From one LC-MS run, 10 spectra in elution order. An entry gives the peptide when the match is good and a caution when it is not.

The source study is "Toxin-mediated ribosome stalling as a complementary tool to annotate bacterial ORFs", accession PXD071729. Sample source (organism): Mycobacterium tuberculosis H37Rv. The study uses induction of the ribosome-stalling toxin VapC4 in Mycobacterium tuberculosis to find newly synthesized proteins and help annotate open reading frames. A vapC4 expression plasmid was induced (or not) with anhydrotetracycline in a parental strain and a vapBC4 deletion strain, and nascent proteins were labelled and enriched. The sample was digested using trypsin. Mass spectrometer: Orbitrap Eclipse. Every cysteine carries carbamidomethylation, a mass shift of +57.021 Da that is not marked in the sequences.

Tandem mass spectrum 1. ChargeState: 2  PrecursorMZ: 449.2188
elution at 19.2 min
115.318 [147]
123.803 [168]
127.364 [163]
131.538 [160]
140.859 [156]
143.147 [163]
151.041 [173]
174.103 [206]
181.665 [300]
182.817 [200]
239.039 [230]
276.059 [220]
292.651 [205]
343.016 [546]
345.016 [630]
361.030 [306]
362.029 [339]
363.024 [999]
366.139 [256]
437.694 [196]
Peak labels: none made
Sequence: unknown
Observed mass: 896.423 Da

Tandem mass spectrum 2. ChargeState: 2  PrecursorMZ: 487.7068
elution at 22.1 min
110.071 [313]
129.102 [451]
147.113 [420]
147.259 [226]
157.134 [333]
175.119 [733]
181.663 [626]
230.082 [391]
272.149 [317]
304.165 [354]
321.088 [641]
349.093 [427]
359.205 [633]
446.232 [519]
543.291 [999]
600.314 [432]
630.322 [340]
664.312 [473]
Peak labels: none made
Sequence: no confident match
Observed mass: 973.399 Da

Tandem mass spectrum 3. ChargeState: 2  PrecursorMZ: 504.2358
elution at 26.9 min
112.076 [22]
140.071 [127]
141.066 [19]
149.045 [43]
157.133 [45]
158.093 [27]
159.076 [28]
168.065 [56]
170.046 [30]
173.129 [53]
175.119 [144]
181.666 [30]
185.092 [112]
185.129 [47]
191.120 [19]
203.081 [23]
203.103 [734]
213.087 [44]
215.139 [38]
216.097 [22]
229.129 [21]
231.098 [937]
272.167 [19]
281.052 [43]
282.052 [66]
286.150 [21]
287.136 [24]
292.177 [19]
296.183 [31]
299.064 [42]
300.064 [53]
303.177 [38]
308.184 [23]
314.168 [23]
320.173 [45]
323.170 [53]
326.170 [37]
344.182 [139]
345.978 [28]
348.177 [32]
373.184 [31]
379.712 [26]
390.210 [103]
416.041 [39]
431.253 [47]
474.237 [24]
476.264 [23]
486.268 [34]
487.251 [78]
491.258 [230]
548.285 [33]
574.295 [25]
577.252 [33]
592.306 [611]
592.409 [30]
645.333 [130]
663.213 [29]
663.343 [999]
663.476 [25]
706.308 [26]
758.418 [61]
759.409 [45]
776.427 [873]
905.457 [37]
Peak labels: none made
Sequence: not identified
Observed mass: 1006.457 Da
Part of the spectrum fits: TEIATTSGAR/2 at m/z 503.76, with 175.119 -> y1; 231.098 -> b2; 303.177 -> y3; 344.182 -> b3; 390.210 -> y4; 491.258 -> y5; 592.306 -> y6; 663.343 -> y7; 776.427 -> y8

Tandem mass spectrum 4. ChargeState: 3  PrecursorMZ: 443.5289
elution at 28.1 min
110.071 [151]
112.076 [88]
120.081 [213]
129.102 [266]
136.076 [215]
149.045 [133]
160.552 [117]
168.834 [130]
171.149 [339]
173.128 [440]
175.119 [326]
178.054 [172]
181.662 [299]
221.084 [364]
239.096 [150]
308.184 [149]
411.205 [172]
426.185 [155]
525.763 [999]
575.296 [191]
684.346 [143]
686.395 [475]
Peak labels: none made
Sequence: none found
Observed mass: 1327.565 Da

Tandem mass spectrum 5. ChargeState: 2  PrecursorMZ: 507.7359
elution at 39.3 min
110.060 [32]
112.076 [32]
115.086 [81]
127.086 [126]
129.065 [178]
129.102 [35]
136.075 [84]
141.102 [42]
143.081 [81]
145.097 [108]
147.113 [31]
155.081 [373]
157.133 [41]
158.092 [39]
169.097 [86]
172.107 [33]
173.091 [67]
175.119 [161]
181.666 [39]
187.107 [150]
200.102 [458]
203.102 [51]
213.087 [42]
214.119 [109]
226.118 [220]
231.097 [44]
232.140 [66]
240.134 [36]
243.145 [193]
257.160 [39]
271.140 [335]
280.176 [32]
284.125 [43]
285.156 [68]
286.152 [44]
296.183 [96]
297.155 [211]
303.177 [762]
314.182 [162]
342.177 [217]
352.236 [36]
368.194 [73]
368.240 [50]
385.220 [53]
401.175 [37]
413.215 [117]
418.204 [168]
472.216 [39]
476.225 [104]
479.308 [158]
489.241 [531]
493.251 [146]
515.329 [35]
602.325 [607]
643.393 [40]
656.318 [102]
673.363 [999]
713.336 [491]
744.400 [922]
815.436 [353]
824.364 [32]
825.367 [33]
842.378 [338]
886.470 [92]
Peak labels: none made
Sequence: unassigned
Observed mass: 1013.457 Da
Part of the spectrum fits: GAAAAAIADGAR/2 at m/z 507.77, with 129.065 -> b2; 175.119 -> y1; 200.102 -> b3; 271.140 -> b4; 303.177 -> y3; 342.177 -> b5; 413.215 -> b6; 418.204 -> y4; 489.241 -> y5; 602.325 -> y6; 673.363 -> y7; 744.400 -> y8; 815.436 -> y9; 886.470 -> y10

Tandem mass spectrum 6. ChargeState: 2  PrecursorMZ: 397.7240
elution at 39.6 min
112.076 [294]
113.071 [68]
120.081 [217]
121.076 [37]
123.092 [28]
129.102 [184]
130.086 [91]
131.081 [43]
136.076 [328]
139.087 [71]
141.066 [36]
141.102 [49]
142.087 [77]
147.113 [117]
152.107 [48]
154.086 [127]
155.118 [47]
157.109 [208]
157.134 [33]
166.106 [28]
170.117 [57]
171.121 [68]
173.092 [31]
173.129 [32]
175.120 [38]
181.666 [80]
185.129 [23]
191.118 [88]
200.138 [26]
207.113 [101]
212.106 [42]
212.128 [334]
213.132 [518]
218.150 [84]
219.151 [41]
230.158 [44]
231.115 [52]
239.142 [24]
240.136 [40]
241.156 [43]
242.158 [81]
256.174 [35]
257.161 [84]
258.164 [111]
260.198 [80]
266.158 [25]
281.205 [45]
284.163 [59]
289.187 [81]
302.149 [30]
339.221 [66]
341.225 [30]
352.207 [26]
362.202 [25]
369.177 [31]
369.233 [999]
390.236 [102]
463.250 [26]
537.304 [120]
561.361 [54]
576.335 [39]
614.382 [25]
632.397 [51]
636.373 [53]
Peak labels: 120.081 -> imm F; 129.102 -> y1-H2O; 147.113 -> y1; 130.086 -> y1-NH3; 191.118 -> a2; 257.161 -> y2-H2O; 576.335 -> y5; 463.250 -> y4; 362.202 -> y3
Sequence: AFLTSQK 0.70; else something else 0.30
Observed mass: 793.433 Da

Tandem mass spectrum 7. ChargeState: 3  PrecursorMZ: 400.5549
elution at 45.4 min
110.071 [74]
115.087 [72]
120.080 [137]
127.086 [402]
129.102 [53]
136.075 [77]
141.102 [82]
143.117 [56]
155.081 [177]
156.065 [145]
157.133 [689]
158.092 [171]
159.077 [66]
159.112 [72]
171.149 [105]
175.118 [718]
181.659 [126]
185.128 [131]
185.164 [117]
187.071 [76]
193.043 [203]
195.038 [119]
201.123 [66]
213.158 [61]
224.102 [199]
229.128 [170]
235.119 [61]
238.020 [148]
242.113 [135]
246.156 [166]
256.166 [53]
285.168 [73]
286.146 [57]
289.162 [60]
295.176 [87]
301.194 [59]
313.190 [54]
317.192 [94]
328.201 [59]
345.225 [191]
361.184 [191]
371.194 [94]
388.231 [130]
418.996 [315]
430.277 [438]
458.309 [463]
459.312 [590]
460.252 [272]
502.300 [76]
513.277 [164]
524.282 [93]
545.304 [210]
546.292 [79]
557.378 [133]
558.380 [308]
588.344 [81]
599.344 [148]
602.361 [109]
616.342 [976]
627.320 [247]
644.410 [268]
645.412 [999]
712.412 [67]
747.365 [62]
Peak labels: 175.118 -> y1; 460.252 -> y4; 627.320 -> b5; 361.184 -> y3; 158.092 -> y1-NH3; 513.277 -> b4; 285.168 -> b2; 286.146 -> y2-H2O
Sequence: RQLDNIVGER 0.90
Explained intensity: 16% | Bond coverage: 6 of 9 | Observed mass: 1198.643 Da
Probably mixed in: AIADIAAR/2 at m/z 400.73, with 185.128 -> b2; 246.156 -> y2; 256.166 -> b3; 317.192 -> y3; 371.194 -> b4; 430.277 -> y4; 545.304 -> y5; 616.342 -> y6

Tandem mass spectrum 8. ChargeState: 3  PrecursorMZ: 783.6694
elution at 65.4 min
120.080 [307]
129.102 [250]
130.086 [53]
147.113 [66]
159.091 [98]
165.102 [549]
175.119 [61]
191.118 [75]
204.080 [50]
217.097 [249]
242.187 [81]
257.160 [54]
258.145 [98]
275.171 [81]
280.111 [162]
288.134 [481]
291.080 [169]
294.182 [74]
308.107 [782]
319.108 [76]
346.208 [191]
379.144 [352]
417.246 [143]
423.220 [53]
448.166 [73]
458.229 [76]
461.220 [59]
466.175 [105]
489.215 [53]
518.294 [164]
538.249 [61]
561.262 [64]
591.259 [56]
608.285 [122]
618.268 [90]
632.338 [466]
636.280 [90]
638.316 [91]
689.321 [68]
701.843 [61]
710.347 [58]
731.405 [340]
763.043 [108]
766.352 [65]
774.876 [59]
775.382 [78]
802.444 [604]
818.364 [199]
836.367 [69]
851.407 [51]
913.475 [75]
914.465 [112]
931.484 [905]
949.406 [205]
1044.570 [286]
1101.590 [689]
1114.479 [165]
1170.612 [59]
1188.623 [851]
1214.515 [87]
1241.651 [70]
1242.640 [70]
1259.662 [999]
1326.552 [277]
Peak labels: none made
Sequence: none found
Observed mass: 2347.986 Da
Part of the spectrum fits: FCASGLEAVNTAAQK/2 at m/z 783.88, with 147.113 -> y1; 275.171 -> y2; 308.107 -> b2; 346.208 -> y3; 379.144 -> b3; 417.246 -> y4; 466.175 -> b4; 518.294 -> y5; 632.338 -> y6; 636.280 -> b6; 731.405 -> y7; 802.444 -> y8; 931.484 -> y9; 1044.570 -> y10; 1101.590 -> y11; 1188.623 -> y12; 1259.662 -> y13

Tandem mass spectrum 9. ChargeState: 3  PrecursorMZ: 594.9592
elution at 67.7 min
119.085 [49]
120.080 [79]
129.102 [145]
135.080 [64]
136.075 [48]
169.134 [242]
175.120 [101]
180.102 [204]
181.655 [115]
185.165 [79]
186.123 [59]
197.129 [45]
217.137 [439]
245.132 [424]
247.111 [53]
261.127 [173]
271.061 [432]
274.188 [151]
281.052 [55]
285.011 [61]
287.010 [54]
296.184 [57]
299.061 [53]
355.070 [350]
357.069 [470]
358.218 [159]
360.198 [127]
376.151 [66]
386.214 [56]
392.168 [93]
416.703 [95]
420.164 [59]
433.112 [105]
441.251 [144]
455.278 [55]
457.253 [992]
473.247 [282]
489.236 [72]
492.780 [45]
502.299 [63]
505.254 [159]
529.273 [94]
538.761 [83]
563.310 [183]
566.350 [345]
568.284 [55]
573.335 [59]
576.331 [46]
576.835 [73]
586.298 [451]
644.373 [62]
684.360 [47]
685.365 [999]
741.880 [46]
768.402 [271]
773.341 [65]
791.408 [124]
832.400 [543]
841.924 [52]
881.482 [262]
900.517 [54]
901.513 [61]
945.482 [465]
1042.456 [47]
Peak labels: 274.188 -> y2; 175.120 -> y1; 773.341 -> b7; 502.299 -> y4; 644.373 -> y6; 573.335 -> y5; 136.075 -> imm Y
Sequence: VCVGHGYPDGPAALDVR 0.75; else something else 0.25
Observed mass: 1781.856 Da
Probably mixed in: LMLM(ox)VEPGAGR/2 at m/z 595.31, with 245.132 -> b2; 358.218 -> b3; 360.198 -> y4; 457.253 -> y5; 505.254 -> b4; 586.298 -> y6; 685.365 -> y7; 832.400 -> y8; 945.482 -> y9

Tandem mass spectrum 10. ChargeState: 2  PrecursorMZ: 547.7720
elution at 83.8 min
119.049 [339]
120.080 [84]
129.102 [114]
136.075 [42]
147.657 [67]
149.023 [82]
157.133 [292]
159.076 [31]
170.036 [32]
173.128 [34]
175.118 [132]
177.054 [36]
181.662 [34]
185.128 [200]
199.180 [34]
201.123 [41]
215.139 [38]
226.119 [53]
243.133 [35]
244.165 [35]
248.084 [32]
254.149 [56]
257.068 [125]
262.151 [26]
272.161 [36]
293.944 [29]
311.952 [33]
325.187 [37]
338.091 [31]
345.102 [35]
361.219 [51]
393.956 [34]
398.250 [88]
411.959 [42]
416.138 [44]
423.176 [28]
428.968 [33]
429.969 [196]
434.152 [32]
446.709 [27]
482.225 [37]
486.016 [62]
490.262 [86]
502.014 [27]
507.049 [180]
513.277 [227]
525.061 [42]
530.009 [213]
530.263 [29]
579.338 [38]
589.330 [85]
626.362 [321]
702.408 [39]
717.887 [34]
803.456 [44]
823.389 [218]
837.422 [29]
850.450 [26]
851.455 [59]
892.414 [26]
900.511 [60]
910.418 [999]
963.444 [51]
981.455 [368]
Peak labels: none made
Sequence: no reliable match
Observed mass: 1093.529 Da